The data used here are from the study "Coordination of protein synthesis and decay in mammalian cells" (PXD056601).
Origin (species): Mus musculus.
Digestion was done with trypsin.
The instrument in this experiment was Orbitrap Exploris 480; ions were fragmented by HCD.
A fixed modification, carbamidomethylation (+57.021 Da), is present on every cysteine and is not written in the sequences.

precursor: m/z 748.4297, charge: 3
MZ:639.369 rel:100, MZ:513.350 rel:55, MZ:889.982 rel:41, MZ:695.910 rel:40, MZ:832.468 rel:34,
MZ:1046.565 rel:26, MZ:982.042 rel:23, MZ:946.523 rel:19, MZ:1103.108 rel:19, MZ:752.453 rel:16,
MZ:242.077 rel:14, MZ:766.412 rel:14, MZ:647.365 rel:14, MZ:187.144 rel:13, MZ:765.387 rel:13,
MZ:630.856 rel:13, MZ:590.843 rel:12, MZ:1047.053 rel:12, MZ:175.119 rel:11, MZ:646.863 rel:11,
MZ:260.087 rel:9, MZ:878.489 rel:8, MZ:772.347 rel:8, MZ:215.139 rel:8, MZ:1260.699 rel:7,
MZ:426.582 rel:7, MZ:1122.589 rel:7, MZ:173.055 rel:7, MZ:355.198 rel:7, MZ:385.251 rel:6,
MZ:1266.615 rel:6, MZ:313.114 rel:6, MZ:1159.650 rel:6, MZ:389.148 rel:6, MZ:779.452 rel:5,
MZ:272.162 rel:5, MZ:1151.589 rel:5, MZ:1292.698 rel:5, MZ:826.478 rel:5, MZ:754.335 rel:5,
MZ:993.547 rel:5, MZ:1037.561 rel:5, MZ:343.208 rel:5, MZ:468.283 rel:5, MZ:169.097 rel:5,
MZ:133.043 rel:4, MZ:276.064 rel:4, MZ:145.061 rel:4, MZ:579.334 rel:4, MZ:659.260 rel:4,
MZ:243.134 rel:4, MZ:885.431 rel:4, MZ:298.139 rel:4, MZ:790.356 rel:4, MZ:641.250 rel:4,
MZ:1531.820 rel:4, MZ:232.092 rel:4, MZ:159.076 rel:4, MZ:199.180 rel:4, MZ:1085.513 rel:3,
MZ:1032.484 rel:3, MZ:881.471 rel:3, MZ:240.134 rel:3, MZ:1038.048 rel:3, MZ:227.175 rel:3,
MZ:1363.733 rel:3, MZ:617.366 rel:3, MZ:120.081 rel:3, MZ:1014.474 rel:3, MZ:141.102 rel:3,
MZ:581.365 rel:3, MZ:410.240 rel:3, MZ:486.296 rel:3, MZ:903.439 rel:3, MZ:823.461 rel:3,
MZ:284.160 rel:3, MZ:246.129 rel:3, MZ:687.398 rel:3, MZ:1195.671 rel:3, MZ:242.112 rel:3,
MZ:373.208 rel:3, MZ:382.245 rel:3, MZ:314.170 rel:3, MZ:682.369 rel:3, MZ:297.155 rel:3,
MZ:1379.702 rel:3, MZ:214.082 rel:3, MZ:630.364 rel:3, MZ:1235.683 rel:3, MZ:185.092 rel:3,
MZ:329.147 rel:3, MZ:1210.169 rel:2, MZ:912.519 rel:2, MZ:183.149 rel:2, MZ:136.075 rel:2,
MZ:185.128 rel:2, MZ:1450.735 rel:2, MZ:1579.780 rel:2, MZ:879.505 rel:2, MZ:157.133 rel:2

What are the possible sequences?
TLSALLLPAAGLEDVSLHVAPR
Certainty: 0.99
Competing matches: n/a

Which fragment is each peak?
| m/z | ion |
|---|---|
| 175.119 | y1 |
| 187.144 | a2 |
| 215.139 | b2 |
| 284.160 | b3-H2O |
| 343.208 | y3 |
| 355.198 | b4-H2O |
| 373.208 | b4 |
| 468.283 | b5-H2O |
| 486.296 | b5 |
| 579.334 | y5 |
| 581.365 | b6-H2O |
| 682.369 | y13(2+) |
| 766.412 | y15(2+) |
| 779.452 | y7 |
| 879.505 | y17(2+) |
| 993.547 | y9 |
| 1122.589 | y10 |
| 1235.683 | y11 |
| 1292.698 | y12 |
| 1363.733 | y13 |
| 1531.820 | y15 |
Likely interfering peptide: DGSASGTTLLEALDCILPPTRPTDKPLR, charge 4, m/z 749.39; its peaks: b2 173.055, b3 260.087, y4 513.350, b9 790.356, y7 826.478, b10 903.439, b11 1032.484